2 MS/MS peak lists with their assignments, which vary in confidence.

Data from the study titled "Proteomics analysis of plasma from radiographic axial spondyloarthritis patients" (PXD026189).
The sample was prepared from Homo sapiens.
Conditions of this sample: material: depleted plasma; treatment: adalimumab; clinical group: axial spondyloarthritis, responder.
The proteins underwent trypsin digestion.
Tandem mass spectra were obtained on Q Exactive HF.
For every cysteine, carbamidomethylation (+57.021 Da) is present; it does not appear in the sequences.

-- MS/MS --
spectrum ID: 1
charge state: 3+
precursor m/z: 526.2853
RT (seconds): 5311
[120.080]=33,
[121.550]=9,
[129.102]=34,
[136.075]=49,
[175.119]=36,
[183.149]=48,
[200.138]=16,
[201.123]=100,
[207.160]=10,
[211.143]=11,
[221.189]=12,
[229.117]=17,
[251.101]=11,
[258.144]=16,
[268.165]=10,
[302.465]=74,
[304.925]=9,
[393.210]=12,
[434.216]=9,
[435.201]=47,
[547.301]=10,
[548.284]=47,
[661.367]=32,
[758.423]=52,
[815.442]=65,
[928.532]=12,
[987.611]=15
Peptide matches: no reliable match
Neutral mass: 1575.834 Da

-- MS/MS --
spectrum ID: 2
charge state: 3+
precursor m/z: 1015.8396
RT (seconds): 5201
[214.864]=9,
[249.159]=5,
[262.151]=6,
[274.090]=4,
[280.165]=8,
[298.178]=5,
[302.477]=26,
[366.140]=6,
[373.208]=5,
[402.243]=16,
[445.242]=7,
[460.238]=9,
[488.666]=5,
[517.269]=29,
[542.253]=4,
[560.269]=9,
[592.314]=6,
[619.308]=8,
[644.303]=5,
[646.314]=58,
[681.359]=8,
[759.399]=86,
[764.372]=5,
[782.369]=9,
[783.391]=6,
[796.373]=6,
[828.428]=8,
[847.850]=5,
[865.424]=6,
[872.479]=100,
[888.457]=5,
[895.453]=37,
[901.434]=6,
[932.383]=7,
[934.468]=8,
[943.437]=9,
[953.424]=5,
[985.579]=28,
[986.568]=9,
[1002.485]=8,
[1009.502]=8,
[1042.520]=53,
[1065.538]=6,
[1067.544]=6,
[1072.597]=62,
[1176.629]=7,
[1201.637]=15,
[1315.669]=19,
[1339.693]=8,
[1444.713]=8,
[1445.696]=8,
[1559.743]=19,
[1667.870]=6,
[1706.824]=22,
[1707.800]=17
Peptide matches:
1) VDKEFYLFPTVFDENESLLLEDNIR, high, 99%
Matched intensity: 73%
From protein: Ceruloplasmin (CP, P00450)
Neutral mass: 3044.497 Da
Marked peaks: 402.243 [y3], 517.269 [y4], 646.314 [y5], 759.399 [y6], 872.479 [y7], 985.579 [y8], 1072.597 [y9], 1201.637 [y10], 1315.669 [y11], 1444.713 [y12], 1559.743 [y13], 1706.824 [y14], 1002.485 [y17^2], 619.308 [b5], 782.369 [b6], 895.453 [b7], 1042.520 [b8], 1339.693 [b11], 592.314 [y10-H2O^2], 764.372 [b6-H2O], 280.165 [int PTV-H2O], 298.178 [int PTV], 445.242 [int FPTV], 560.269 [int PTVFD]